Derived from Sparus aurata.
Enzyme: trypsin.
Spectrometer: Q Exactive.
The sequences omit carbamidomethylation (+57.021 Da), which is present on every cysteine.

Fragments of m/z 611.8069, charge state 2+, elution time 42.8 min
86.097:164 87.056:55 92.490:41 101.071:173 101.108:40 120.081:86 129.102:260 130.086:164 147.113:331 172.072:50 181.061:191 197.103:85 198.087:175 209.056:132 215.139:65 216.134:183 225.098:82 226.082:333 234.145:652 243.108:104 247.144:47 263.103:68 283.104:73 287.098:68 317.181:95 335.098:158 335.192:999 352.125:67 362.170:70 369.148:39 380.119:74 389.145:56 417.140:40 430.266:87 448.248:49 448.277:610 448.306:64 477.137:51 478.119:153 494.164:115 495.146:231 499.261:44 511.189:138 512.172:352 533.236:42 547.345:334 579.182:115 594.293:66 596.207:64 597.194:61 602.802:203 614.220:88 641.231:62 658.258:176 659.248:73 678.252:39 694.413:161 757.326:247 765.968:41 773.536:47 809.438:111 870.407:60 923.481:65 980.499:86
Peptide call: QNGNDFVITSK
P(correct): 99%
Modifications: none; Molecular formula: C52H83N15O19; Backbone bonds with an ion: 9 of 10; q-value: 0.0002; Precursor neutral mass: 1221.599 Da; Stretches of unproven order: Q1-N2
Annotation:
m/z 147.113: y1
m/z 234.145: y2
m/z 335.192: y3
m/z 448.277: y4
m/z 547.345: y5
m/z 694.413: y6
m/z 809.438: y7
m/z 923.481: y8
m/z 980.499: y9
m/z 243.108: b2
m/z 129.102: y1-H2O
m/z 130.086: y1-NH3
m/z 216.134: y2-H2O
m/z 317.181: y3-H2O
m/z 430.266: y4-H2O
m/z 225.098: b2-H2O
m/z 226.082: b2-NH3
m/z 283.104: b3-NH3
m/z 511.189: b5-H2O
m/z 512.172: b5-NH3
m/z 658.258: b6-H2O
m/z 659.248: b6-NH3
m/z 757.326: b7-H2O
m/z 870.407: b8-H2O
m/z 101.071: a1
m/z 602.802: precursor-H2O²⁺
m/z 172.072: internal NG
m/z 215.139: internal IT
m/z 247.144: internal FV
m/z 263.103: internal DF
m/z 287.098: internal GND
m/z 362.170: internal DFV
m/z 86.097: Imm-L/I
m/z 87.056: Imm-N
m/z 101.108: Imm-K
m/z 120.081: Imm-F